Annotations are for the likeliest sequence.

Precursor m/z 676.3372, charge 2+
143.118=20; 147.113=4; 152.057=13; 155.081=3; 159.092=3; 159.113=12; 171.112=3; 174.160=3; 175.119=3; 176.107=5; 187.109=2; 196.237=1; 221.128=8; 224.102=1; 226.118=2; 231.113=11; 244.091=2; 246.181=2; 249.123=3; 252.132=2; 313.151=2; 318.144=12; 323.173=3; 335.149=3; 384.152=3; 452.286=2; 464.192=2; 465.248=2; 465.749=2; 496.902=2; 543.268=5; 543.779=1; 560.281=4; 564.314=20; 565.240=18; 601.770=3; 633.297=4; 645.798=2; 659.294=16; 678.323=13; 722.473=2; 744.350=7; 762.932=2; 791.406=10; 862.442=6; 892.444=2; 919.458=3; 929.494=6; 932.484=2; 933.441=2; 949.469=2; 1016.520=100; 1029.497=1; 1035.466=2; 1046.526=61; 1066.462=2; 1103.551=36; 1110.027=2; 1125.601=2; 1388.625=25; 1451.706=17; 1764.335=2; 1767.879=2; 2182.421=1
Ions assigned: 155.08 [int. PG], 175.12 [y(1)], 221.13 [a(2)], 226.12 [int. PGA], 231.11 [b(2)-H2O], 249.12 [b(2)], 313.15 [int. SPGA], 318.14 [b(3)-H2O], 335.15 [y(2)], 452.29 [int. PGALI], 464.19 [y(3)], 543.27 [y(10)-H2O++], 565.24 [y(4)], 678.32 [y(5)], 791.41 [y(6)], 862.44 [y(7)], 919.46 [y(8)], 1016.52 [y(9)], 1103.55 [y(10)]
Proposed sequence: FTSPGALITEC(cam)R (99%)
PTMs: carbamidomethylation on C11
Intensity explained: 47%
Bonds covered: 10 of 11
From protein: RRM domain-containing protein (rbm-28, O62325)
Position in protein: 434-445
Order taken from the database: F1-T2

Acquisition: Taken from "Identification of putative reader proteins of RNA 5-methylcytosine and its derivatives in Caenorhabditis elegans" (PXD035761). Sample organism: Caenorhabditis elegans. Conditions of this sample: material: whole worm lysate, RNA bait pulldown; time: gravid adult; medium: NGM plates with E. coli HB101. The enzyme used for digestion was trypsin. MS/MS acquired on Q Exactive. Fragment peaks have been charge-reduced to 1+ wherever their charge could be determined.